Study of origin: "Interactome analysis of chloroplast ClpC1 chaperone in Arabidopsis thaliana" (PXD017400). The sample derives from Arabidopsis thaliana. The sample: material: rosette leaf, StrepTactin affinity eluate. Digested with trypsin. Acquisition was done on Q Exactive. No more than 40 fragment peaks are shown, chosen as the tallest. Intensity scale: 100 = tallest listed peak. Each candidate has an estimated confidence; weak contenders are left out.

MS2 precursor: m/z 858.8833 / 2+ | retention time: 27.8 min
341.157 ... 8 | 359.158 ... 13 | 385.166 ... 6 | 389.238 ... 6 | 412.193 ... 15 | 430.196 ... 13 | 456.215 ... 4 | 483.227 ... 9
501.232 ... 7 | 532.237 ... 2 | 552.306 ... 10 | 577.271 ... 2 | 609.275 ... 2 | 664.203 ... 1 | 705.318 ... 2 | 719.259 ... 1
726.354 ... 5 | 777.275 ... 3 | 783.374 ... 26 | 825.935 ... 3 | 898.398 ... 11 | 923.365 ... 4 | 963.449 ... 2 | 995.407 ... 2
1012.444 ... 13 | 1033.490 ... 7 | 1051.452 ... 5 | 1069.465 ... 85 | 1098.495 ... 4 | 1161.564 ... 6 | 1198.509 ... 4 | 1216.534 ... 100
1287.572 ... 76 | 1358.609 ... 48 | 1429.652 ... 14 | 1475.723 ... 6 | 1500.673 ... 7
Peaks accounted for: b4 359.16 | y3 389.24 | b5 430.20 | b6-H2O 483.23 | b6 501.23 | y4 552.31 | b8 705.32 | y5 726.35 | y6 783.37 | y7 898.40 | y8-NH3 995.41 | y8 1012.44 | y9-H2O 1051.45 | y9 1069.47 | y10-H2O 1198.51 | y10 1216.53 | y11 1287.57 | y12 1358.61 | y13 1429.65 | y14 1500.67
ID: SEAAAAFGNDGC[Propionamide]YLEK (90%)
PTMs: propionamide on C12; Elemental formula: C73H109N19O27S; Precursor error: +3.5 ppm; Matched intensity: 86%; Observed mass: 1715.752 Da; Residues whose order the peaks leave open: S1-E2, L14-K16